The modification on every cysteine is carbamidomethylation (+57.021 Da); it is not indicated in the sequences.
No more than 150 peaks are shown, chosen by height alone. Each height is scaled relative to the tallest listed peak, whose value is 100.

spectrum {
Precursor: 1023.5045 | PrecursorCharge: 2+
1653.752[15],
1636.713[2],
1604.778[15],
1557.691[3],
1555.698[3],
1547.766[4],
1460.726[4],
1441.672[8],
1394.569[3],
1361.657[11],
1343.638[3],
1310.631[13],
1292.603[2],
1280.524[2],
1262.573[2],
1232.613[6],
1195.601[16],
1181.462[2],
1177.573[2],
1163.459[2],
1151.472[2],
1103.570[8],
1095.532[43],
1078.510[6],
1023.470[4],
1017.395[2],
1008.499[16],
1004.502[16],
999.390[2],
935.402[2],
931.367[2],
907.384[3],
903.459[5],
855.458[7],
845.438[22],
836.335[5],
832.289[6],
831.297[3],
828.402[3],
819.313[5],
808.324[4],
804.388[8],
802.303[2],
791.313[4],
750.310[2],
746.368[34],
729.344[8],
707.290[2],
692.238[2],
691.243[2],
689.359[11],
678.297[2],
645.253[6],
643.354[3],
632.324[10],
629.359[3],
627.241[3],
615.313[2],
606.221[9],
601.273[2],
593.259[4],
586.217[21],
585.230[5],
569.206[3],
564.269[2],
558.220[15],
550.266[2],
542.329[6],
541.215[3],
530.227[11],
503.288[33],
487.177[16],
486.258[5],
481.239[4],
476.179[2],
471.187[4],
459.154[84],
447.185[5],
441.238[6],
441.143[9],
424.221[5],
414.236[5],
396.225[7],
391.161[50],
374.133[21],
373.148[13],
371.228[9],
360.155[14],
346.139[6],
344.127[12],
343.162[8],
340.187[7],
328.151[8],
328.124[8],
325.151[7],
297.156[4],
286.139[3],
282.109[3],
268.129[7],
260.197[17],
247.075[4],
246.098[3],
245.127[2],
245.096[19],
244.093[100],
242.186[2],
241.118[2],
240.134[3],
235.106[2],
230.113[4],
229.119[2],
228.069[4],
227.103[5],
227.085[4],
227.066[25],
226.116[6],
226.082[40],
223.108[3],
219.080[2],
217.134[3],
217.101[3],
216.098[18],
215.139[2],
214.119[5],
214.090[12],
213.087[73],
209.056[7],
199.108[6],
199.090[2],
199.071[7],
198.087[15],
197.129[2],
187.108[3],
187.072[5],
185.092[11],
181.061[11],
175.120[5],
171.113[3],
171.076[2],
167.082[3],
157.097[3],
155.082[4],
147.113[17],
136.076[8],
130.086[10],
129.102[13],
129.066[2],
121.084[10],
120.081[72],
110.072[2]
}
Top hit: EGVGVGSVEEVTVDADLGASR 90%
Chemical formula: C84H140N24O35; Monoisotopic mass: 2044.9913 Da; Bonds covered: 14 of 20; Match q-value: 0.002; Neutral mass: 2044.994 Da; Order taken from the database: E1-G2, A15-S20
Assignments: 1004.502 (y10); 1604.778 (y16); 1361.657 (y13); 689.359 (y7); 804.388 (y8); 343.162 (b4); 1103.570 (y11); 325.151 (b4-H2O); 268.129 (b3-H2O); 1232.613 (y12); 175.120 (y1); 903.459 (y9); 187.072 (b2); 424.221 (b5-H2O); 1460.726 (y14); 1547.766 (y15); 481.239 (b6-H2O); 286.139 (b3); 1343.638 (y13-H2O); 245.127 (y2-NH3)

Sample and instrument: Species listed for the study: Spodoptera frugiperda and Trichoplusia ni. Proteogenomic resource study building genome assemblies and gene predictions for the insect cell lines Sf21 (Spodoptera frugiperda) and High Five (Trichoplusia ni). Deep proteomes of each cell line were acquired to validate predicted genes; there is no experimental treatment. The sample: strain: Sf21; material: cells; extract: tryptic peptides, high pH reversed-phase prefractionated; method: MaxQuant Andromeda peak list, HCD FTMS. The protease used was trypsin. The software merged each recognised isotope cluster into one peak at charge 1.